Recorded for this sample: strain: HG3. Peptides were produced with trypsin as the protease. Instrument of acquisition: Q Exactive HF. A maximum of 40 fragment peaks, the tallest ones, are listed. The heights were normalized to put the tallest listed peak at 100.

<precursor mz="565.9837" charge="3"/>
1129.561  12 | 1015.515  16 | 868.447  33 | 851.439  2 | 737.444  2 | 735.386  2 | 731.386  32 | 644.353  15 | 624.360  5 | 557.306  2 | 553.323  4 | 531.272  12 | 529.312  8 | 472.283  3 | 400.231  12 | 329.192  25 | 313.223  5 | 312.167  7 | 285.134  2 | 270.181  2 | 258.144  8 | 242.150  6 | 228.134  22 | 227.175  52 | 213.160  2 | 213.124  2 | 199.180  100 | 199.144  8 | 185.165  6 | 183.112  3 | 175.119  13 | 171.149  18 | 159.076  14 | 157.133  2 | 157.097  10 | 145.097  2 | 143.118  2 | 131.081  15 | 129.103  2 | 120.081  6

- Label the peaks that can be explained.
  175.119 is y1, 329.192 is y3, 400.231 is y4, 531.272 is y5, 644.353 is y6, 731.386 is y7, 868.447 is y8, 1015.515 is y9, 1129.561 is y10, 735.386 is y14²⁺, 227.175 is b2, 312.167 is y3-NH3, 199.180 is a2, 129.103 is internal-VG-CO, 157.097 is internal-VG, 185.165 is internal-LV-CO, 213.160 is internal-LV, 228.134 is internal-LN, 242.150 is internal-GAL, 270.181 is internal-LVG, 285.134 is internal-FH, 120.081 is immonium F

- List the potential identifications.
  LLVGALNFHSLMAPGR
How sure: 0.99

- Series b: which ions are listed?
  b2.

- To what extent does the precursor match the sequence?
  Error +0.1 ppm vs. calculated m/z 565.9836.

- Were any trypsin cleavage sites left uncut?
  No missed cleavages.

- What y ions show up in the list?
  y1, y3, y4, y5, y6, y7, y8, y9, y10 and y14.